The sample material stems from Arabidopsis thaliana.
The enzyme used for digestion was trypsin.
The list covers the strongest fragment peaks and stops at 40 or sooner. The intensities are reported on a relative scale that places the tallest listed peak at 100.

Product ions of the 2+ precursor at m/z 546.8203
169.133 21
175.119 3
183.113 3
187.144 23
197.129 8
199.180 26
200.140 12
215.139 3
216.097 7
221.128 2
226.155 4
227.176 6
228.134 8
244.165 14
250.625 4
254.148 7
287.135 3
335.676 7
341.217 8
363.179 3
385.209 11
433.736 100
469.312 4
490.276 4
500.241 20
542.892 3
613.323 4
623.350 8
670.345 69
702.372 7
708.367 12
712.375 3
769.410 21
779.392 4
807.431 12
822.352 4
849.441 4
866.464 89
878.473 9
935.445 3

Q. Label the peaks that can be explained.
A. 175.119 -> y1; 363.179 -> y3; 500.241 -> y4; 613.323 -> y5; 670.345 -> y6; 335.676 -> y6^2; 769.410 -> y7; 385.209 -> y7^2; 866.464 -> y8; 433.736 -> y8^2; 490.276 -> y9^2; 227.176 -> b2; 849.441 -> y8-NH3; 199.180 -> a2; 169.133 -> internal-PV-CO; 197.129 -> internal-PV; 254.148 -> internal-PVG

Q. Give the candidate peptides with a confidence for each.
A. {"ILPVGIHMGR": 0.99}

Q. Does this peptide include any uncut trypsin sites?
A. It has none.